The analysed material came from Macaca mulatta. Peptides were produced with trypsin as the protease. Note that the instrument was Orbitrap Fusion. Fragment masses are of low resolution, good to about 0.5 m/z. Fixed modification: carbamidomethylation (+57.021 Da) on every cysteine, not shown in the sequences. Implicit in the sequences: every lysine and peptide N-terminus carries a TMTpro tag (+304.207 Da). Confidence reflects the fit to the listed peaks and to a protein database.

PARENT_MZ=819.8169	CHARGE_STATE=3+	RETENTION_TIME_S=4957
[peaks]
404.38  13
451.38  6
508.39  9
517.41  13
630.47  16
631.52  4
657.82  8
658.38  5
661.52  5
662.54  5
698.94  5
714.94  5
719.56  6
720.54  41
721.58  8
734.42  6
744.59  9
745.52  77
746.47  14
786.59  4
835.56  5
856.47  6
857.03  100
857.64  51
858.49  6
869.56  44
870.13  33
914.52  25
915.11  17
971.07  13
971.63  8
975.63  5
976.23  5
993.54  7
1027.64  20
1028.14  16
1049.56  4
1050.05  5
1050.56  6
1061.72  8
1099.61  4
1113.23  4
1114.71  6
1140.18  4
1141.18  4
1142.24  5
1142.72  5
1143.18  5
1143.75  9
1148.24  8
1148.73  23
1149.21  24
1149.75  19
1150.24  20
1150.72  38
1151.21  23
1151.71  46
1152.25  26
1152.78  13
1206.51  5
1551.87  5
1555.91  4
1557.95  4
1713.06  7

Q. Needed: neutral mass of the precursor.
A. A neutral mass of 2456.429 Da follows from (m/z − 1.00728) × 3.

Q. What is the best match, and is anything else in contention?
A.
1. VLLDGVQNPRPEDLVGK (secure, 99%)

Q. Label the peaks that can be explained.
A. 404.38 b(1), 451.38 y(1), 508.39 y(2), 517.41 b(2), 630.47 b(3), 631.52 b(3) isotope, 657.82 y(9) 2+, 698.94 b(10) 2+, 714.94 y(10) 2+, 720.54 y(4), 721.58 y(4) isotope, 745.52 b(4), 746.47 b(4) isotope, 835.56 y(5), 857.03 y(13) 2+, 869.56 b(13) 2+, 914.52 y(14) 2+, 971.07 y(15) 2+, 975.63 b(15) 2+, 1027.64 y(16) 2+, 1061.72 y(7), 1143.75 b(8), 1713.06 y(13)